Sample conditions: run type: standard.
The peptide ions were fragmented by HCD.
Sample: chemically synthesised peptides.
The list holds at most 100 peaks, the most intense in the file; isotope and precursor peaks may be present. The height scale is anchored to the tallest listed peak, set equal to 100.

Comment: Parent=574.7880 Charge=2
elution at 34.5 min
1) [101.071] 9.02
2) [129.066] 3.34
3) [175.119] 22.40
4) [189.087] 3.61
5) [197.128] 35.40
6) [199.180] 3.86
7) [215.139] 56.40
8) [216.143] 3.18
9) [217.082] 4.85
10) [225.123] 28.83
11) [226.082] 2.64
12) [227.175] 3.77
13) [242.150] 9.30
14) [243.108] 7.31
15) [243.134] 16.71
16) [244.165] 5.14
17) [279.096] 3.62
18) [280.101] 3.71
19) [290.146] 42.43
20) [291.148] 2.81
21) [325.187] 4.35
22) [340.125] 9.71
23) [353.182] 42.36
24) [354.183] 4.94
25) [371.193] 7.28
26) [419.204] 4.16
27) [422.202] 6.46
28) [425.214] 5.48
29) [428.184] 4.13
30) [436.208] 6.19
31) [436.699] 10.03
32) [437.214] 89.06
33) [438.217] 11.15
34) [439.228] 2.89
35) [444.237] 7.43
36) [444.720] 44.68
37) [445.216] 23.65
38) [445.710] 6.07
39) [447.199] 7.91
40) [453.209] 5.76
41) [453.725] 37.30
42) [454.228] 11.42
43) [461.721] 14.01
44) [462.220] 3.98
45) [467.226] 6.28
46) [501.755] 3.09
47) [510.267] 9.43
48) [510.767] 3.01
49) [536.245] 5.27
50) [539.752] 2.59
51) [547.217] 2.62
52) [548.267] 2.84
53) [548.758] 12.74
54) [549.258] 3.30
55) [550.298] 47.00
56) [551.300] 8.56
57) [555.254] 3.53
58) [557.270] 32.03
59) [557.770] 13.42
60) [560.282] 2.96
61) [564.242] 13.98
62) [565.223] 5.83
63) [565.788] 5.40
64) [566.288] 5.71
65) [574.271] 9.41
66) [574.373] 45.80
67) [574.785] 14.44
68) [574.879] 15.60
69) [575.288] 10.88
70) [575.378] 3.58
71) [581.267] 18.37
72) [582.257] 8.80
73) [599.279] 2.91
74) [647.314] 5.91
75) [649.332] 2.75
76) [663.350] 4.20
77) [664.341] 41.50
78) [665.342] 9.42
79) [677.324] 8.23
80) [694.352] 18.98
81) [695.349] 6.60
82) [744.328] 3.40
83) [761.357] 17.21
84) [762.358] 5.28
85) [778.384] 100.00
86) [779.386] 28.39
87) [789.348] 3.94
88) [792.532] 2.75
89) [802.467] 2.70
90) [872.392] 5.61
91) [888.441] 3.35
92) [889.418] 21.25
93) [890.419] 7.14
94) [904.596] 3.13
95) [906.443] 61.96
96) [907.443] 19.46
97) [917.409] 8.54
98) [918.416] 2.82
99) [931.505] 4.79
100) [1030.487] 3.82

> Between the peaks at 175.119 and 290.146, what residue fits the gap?
Gap 115.027: aspartate (D), residue mass 115.027.

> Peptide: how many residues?
Residue count: 9.

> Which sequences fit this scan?
ELQNNLFDR
Chance of being right: 99%

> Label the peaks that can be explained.
175.119 (y1); 290.146 (y2); 437.214 (y3); 550.298 (y4); 664.341 (y5); 778.384 (y6); 906.443 (y7); 453.725 (y7++); 510.267 (y8++); 243.134 (b2); 371.193 (b3); 599.279 (b5); 419.204 (y3-H2O); 647.314 (y5-NH3); 761.357 (y6-NH3); 889.418 (y7-NH3); 444.720 (y7-H2O++); 501.755 (y8-NH3++); 225.123 (b2-H2O); 353.182 (b3-H2O); 467.226 (b4-H2O); 581.267 (b5-H2O); 582.257 (b5-NH3); 694.352 (b6-H2O); 215.139 (a2); 565.788 (prec-H2O++); 574.785 (prec++); 242.150 (int(LQ)); 243.108 (int(QN)); 101.071 (imm(Q)); 216.143 (a2 iso1); 291.148 (y2 iso1); 354.183 (b3-H2O iso1); 438.217 (y3 iso1); 454.228 (y7++ iso1); 510.767 (y8++ iso1); 551.300 (y4 iso1); 566.288 (prec-H2O++ iso1); 575.288 (prec++ iso1); 665.342 (y5 iso1); 762.358 (y6-NH3 iso1); 779.386 (y6 iso1); 890.419 (y7-NH3 iso1); 907.443 (y7 iso1)

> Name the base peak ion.
Peak at m/z 778.384, assigned y6: the last 6 residues (NNLFDR), charge 1+.